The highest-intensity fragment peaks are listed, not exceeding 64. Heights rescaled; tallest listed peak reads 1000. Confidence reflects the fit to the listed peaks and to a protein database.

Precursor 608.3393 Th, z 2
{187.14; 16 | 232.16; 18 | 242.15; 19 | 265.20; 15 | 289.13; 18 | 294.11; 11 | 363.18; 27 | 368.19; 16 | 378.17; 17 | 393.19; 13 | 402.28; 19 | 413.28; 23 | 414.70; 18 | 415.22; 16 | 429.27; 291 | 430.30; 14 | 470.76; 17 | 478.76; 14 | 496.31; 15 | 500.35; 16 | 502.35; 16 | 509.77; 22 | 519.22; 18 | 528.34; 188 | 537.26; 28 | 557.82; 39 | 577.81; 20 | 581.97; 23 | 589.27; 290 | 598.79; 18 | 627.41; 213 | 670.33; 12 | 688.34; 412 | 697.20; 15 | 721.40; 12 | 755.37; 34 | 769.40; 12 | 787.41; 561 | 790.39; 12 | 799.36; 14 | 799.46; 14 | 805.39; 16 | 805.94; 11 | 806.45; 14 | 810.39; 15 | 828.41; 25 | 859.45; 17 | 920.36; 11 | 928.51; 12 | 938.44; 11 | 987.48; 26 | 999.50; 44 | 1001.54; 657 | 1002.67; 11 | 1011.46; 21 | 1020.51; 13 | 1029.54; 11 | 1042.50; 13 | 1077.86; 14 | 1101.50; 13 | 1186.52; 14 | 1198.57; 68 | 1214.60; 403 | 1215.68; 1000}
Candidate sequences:
1. TLK[hydroxyisobutyryl]VVPEGMR | 0.90
Chemical formula: C53H94N14O16S
Precursor mass error: -4.3 ppm
Matched intensity: 75%
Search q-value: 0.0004
Protein's organism: Mus musculus
Neutral mass: 1214.664 Da
Order taken from the database: P6-E7, G8-R10
Peak identities:
  187.14 a2+
  363.18 y3+
  413.28 internal-K[hydroxyisobutyryl]VV
  429.27 b3+
  500.35 a4+
  528.34 b4+
  557.82 y9++
  589.27 y5+
  627.41 b5+
  670.33 y6-H2O+
  688.34 y6+
  769.40 y7-H2O+
  787.41 y7+
  1001.54 y8+
  1215.68 p+

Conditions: Species: Mus musculus. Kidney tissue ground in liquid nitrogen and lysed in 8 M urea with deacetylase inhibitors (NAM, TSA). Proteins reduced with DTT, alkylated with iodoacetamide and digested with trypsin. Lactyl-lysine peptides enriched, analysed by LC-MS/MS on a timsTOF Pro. The sample: material: kidney. Proteins were proteolysed with trypsin. Mass spectrometer: timsTOF Pro. Fragment peaks have been charge-reduced to 1+ wherever their charge could be determined.